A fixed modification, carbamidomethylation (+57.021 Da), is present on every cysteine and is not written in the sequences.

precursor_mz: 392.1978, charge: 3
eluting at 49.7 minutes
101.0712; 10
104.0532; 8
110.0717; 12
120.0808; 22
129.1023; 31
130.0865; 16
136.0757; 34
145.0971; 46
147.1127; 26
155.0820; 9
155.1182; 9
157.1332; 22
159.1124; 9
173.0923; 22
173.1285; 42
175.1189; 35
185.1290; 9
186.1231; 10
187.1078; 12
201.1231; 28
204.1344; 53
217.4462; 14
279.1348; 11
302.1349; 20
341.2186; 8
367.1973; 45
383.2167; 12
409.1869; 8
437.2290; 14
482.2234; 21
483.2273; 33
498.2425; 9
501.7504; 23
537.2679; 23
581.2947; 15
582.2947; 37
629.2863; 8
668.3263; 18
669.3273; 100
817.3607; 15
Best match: TAEWVRPCR - 99%
Molecular formula: C50H79N17O14S
Calculated monoisotopic mass: 1173.5713 Da
Error: +0.2 ppm
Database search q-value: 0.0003
Protein match: E3 ubiquitin-protein ligase MARCHF5 (MARCHF5, Q9NX47)
Location: 26-34
Precursor neutral mass: 1173.572 Da
Order not fixed by the main ion series: W4-C8
Assigned peaks: 145.10 -> a2, 175.12 -> y1, 537.27 -> y8^2, 501.75 -> y7^2, 173.09 -> b2, 302.13 -> b3, 437.23 -> y6^2, 155.08 -> b2-18

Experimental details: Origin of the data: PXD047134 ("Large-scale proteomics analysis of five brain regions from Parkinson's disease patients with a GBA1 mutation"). Organism: Homo sapiens. Recorded for this sample: material: brain tissue; clinical group: control. Enzyme: trypsin. MS2 spectra: HCD, acquired on Q Exactive HF.